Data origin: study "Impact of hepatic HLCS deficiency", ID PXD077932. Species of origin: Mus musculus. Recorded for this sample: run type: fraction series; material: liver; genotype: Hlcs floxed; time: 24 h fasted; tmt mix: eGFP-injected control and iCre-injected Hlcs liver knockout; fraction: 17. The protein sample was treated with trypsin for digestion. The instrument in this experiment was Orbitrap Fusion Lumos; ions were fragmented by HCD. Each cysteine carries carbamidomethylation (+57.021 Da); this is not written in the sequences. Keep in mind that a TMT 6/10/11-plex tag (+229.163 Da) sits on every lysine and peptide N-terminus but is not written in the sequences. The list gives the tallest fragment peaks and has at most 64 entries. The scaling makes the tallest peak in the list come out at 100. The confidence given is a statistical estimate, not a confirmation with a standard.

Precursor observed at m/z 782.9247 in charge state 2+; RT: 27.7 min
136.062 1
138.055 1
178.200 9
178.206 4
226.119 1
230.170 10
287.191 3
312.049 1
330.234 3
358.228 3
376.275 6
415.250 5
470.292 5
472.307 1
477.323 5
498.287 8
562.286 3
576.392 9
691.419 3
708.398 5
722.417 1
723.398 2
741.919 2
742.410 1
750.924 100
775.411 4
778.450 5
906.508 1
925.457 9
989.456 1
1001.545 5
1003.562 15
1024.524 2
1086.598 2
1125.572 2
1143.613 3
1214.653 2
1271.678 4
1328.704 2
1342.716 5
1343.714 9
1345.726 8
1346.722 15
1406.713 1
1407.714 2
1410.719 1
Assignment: GAGM(ox)PQSDVTK
Reliability: confident, 99%
PTMs: oxidation on M4
Formula: C60[13C]8H115N15[15N]2O22S
Precursor mass error: +1.0 ppm
Backbone bonds with an ion: 10 of 10
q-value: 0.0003
Protein match: Zinc fingers and homeoboxes protein 2 (Zhx2, Q8C0C0)
Species: Mus musculus
Fragment matches:
376.275: y1
477.323: y2
576.392: y3
691.419: y4
778.450: y5
906.508: y6
1003.562: y7
287.191: b1
358.228: b2
415.250: b3
562.286: b4
989.456: b8
1086.598: y8-CH4SO
1143.613: y9-CH4SO
1214.653: y10-CH4SO
498.287: b4-CH4SO
723.398: b6-CH4SO
925.457: b8-CH4SO
1024.524: b9-CH4SO
1125.572: b10-CH4SO
330.234: a2
750.924: prec-CH4SO^2
230.170: cleaved tag